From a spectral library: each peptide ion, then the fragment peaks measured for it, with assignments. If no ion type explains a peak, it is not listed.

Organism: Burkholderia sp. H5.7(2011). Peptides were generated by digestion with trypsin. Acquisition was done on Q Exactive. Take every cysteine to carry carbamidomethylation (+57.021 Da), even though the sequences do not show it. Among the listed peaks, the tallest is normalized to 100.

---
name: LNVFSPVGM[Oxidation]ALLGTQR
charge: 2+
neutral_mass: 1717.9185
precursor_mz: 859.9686
mz: [120.081, 186.124, 211.108, 214.117, 228.133, 247.143, 327.201, 361.184, 461.244, 561.305, 574.328, 579.815, 623.329, 623.834, 758.442, 898.502, 962.505, 1061.564, 1094.627, 1158.624, 1181.658, 1245.665, 1328.723]
intensity: [19, 5, 4, 5, 100, 5, 53, 5, 26, 8, 17, 31, 5, 8, 15, 20, 27, 8, 50, 70, 27, 38, 7]
ion: ["Imm-F", "NV-28 internal", "b2-17", "NV internal", "b2", "VF internal", "b3", "NVF internal", "y4", "b5", "y5", "y11^2", "y12^2", "y12^2 13C", "y7", "y9-64", "y9", "y10", "y11-64", "y11", "y12-64", "y12", "y13-64"]
Certainty: 0.99

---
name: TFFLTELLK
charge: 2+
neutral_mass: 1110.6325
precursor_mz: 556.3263
mz: [84.045, 84.082, 86.097, 120.081, 129.103, 130.086, 147.113, 187.145, 215.140, 221.129, 231.098, 233.166, 249.124, 260.198, 261.161, 326.170, 344.181, 362.210, 373.281, 396.192, 457.269, 491.249, 502.323, 603.370, 698.446, 716.457, 863.525, 1010.597]
intensity: [2, 3, 16, 26, 5, 2, 5, 1, 1, 100, 2, 5, 24, 4, 2, 3, 10, 2, 6, 3, 6, 7, 2, 16, 1, 17, 41, 1]
ion: ["Imm-E-18", "Imm-K-17", "Imm-L/I", "Imm-F", "y1-18", "y1-17", "y1", "LT-28 internal", "LT internal", "a2", "TE internal", "FL-28 internal", "b2", "y2", "FL internal", "LTE-18 internal", "LTE internal", "FLT internal", "y3", "b3", "LTEL internal", "FLTE internal", "y4", "y5", "y6-18", "y6", "y7", "y8"]
Certainty: 0.99